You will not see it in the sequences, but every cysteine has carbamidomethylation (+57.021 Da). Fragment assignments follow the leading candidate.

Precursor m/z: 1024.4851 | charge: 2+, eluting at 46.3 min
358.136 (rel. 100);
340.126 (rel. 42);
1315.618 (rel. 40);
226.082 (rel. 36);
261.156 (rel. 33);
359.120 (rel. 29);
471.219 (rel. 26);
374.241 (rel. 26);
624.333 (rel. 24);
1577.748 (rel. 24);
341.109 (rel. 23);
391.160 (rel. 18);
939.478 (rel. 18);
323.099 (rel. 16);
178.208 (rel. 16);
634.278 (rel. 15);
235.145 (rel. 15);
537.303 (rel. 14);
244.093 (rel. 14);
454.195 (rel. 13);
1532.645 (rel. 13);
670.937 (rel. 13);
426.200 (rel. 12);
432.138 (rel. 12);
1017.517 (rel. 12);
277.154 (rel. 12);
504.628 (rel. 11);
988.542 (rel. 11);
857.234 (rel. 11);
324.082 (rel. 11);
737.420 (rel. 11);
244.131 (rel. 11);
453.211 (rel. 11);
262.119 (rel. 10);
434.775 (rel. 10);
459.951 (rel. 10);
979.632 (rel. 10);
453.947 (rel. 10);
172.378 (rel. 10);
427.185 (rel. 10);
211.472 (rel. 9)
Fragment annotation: 261.16 [y2+]; 374.24 [y3+]; 537.30 [y4+]; 624.33 [y5+]; 737.42 [y6+]; 939.48 [y8+]; 1315.62 [y11+]; 1577.75 [y13+]; 244.09 [b2+]; 358.14 [b3+]; 471.22 [b4+]; 634.28 [b5+]; 244.13 [y2-NH3+]; 226.08 [b2-H2O+]; 340.13 [b3-H2O+]; 341.11 [b3-NH3+]; 453.21 [b4-H2O+]; 454.20 [b4-NH3+]; 262.12 [internal FN]; 277.15 [internal IY]; 432.14 [internal NDSD]
Candidates:
  [Acetyl]-SNNIYVFNDSDLSYLNK (likely)

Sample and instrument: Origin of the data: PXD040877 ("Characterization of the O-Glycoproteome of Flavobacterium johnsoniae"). The analysed material came from Flavobacterium johnsoniae UW101. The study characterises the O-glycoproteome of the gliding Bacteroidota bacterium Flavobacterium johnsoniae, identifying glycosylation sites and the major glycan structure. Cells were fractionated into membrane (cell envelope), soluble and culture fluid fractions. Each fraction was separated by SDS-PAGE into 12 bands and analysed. Sample details: strain: UW101; extract: SDS-PAGE gel bands, trypsin digest. The protease used was trypsin. Spectra were acquired on Orbitrap Fusion Lumos.